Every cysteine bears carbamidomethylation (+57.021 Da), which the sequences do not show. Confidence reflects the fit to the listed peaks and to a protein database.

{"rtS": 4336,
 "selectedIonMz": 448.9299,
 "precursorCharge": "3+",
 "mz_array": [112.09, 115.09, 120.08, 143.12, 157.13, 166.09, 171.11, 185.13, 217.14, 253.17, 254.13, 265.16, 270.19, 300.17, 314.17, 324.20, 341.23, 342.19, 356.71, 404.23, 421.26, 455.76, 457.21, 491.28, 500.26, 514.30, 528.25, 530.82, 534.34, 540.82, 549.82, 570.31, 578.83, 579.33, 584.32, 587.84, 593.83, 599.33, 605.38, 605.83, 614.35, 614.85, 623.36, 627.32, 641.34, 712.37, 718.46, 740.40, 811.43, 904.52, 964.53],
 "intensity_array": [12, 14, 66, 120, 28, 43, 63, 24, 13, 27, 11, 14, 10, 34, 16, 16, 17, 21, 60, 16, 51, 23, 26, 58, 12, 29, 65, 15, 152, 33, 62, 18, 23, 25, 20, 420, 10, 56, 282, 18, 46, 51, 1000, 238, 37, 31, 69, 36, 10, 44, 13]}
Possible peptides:
- VANRGEIAIRVF (very strong, 99%)
Elemental formula: C60H101N19O16 | Precursor error: +0.4 ppm | Intensity explained: 84% | From protein: Pyruvate carboxylase, mitochondrial (PC, P11498) | Position in protein: 42-53 | Species: Homo sapiens | Observed mass: 1343.768 Da | Termini: one end was not made by the enzyme | Residues whose order the peaks leave open: G5-E6
Fragment ions:
112.09,imm R-17
120.08,imm F
143.12,a2
157.13,internal IA-28
166.09,y1
171.11,b2
185.13,internal IA
265.16,y2
270.19,internal IR
314.17,b6(2+)
341.23,internal AIR
342.19,internal ANR
404.23,y3-17
421.26,y3
457.21,internal NRGE
530.82,y9(2+)
534.34,y4
540.82,b10(2+)
578.83,y10-18(2+)
579.33,y10-17(2+)
587.84,y10(2+)
599.33,a6
605.38,y5
614.35,y11-18(2+)
614.85,y11-17(2+)
623.36,y11(2+)
627.32,b6
718.46,y6
740.40,b7
904.52,y8

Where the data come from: Species: Homo sapiens. The digestion used chymotrypsin. MS instrument: Q Exactive Plus | fragmentation: HCD.